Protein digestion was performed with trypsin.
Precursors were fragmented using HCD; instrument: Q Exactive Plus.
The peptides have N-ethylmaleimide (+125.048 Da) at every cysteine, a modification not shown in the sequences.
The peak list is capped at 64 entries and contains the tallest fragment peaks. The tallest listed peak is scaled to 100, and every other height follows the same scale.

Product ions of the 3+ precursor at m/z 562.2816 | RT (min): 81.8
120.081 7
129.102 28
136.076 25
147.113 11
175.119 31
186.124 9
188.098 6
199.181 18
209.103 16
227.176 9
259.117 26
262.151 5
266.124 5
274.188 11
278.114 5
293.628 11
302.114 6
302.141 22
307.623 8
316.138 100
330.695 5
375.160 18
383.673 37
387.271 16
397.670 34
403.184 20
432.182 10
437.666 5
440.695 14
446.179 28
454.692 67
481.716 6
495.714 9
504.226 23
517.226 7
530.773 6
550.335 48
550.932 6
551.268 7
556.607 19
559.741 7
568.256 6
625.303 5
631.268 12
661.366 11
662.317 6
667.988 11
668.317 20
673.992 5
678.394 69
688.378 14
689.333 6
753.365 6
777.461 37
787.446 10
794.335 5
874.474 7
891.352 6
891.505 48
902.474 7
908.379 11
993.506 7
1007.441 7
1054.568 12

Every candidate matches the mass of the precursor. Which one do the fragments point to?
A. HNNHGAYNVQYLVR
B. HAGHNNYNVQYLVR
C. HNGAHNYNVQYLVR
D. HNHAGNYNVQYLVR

Answer: B
In terms of matched b and y ions, the counts are 17 for A, 22 for B, 19 for C and 19 for D.

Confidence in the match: near certain
Fragment ions:
316.138	b6++
678.394	y5
454.692	b8++
891.505	y7
550.335	y4
777.461	y6
397.670	b7++
175.119	y1
446.179	b8-NH3++
259.117	b5++
136.076	imm Y
504.226	b9++
403.184	b4
556.607	parent-NH3+++
387.271	y3
209.103	b2
631.268	b6
1054.568	y8
908.379	b8
274.188	y2
661.366	y5-NH3
495.714	b9-NH3++
307.623	b6-NH3++
517.226	b5
559.741	b10-NH3++
874.474	y7-NH3
1007.441	b9
891.352	b8-NH3
568.256	b10++
278.114	int NY
794.335	b7
266.124	b3